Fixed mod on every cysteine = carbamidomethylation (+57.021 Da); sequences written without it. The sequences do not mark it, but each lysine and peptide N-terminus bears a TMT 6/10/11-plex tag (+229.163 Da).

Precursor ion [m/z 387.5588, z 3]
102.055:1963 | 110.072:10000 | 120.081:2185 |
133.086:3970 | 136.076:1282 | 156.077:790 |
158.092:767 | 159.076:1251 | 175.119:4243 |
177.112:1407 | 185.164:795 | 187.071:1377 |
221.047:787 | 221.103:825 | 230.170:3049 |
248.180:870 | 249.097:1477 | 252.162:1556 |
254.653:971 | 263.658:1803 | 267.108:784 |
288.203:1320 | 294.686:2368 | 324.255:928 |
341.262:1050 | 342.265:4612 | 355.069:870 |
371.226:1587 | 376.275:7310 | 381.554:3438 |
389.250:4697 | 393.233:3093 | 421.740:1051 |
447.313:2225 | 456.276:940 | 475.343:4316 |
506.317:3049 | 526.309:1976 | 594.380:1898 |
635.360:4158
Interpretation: YLEHTLR
Confidence: very strong, 99%
Calculated monoisotopic mass: 1159.6552 Da | Matched intensity: 52% | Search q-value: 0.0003 | Protein's organism: Oceanidesulfovibrio marinus | Order not fixed by the main ion series: none
Labelled peaks: immonium E at 102.06 | immonium H at 110.07 | immonium Y at 136.08 | y1-NH3 at 158.09 | y1 at 175.12 | cleaved tag at 230.17 | EH-H2O internal at 249.10 | y4-H2O(2+) at 254.65 | y4(2+) at 263.66 | EH internal at 267.11 | y2 at 288.20 | prec-H2O(3+) at 381.55 | y3 at 389.25 | b1 at 393.23 | b2 at 506.32 | y4 at 526.31 | b3 at 635.36

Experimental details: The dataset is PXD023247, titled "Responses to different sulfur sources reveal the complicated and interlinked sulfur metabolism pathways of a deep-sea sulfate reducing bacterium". The sample analysed here came from Oceanidesulfovibrio marinus. Experimental condition: run type: fraction series; strain: CS1; material: cells. Peptides were produced with trypsin as the protease. Data were collected with HCD fragmentation on Q Exactive Plus.